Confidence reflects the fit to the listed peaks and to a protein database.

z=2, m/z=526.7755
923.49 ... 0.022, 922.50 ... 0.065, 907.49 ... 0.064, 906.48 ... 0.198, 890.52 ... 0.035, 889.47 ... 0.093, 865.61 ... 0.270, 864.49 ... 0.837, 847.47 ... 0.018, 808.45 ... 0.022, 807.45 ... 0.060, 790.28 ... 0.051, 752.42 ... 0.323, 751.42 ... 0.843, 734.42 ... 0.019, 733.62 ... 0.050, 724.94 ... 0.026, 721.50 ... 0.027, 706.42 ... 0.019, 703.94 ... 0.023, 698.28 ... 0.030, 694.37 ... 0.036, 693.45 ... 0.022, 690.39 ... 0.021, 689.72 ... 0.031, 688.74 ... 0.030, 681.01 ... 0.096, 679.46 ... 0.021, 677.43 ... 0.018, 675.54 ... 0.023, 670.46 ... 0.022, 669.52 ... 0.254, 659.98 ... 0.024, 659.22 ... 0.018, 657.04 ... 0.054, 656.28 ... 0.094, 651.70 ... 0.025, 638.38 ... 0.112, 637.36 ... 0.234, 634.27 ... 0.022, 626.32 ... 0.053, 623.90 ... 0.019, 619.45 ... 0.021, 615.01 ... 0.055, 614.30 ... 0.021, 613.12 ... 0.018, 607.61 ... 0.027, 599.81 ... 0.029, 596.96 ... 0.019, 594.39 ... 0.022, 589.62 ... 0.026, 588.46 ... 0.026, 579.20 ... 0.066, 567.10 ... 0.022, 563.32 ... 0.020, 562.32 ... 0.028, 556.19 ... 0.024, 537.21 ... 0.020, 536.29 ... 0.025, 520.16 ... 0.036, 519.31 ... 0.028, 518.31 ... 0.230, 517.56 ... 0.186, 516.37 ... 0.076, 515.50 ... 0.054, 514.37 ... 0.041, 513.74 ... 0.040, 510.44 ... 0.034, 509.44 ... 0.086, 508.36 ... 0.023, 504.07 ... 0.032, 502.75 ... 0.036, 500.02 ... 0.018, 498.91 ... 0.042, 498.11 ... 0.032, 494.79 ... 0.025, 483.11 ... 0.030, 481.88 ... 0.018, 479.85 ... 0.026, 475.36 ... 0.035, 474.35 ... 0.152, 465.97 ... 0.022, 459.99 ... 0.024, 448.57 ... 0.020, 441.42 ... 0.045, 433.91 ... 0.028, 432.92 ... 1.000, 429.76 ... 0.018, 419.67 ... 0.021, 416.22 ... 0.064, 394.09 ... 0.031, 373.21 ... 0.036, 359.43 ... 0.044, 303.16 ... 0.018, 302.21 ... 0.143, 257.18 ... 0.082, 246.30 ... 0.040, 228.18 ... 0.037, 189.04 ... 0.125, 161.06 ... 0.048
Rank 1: GMINYDLVK
Assignment confidence: almost certain, 99%
Mods: none
Error: -0.7 ppm
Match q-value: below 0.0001
Peak identities: 161.06 is a2, 189.04 is b2, 228.18 is y2-H2O, 246.30 is y2, 302.21 is b3, 359.43 is y3, 416.22 is b4, 432.92 is y7++, 474.35 is y4, 475.36 is y4 13C, 517.56 is parent-H2O++, 562.32 is b5-NH3, 579.20 is b5, 619.45 is y5-H2O, 637.36 is y5, 638.38 is y5 13C, 694.37 is b6, 751.42 is y6, 752.42 is y6 13C, 807.45 is b7, 808.45 is b7 13C, 864.49 is y7, 865.61 is y7 13C, 889.47 is b8-NH3, 890.52 is b8-NH3 13C, 906.48 is b8, 907.49 is b8 13C

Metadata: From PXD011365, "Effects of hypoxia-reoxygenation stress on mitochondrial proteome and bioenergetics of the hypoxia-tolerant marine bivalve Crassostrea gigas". The origin of the sample is Magallana gigas. Conditions of this sample: material: gill mitochondria; extract: phosphoprotein-enriched mitochondrial proteins. Digestion: trypsin. Low-resolution MS/MS; allow 0.5 m/z on fragment masses.